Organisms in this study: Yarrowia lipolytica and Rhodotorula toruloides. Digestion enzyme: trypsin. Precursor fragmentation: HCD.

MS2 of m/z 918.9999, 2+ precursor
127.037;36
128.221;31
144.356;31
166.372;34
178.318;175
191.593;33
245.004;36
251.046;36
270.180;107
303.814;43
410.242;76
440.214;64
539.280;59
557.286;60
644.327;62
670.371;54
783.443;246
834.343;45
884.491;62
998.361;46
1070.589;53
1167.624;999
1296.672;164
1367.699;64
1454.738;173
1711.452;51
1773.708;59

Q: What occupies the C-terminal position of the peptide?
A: R, arginine.

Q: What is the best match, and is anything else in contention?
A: GLVLSAEPWTPQNGLVR - 0.99

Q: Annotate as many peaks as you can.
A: y10 1167.624, y7 783.443, y13 1454.738, y11 1296.672, b3 270.180, y12 1367.699, y8 884.491, b7 670.371

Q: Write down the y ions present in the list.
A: y7, y8, y10, y11, y12 and y13.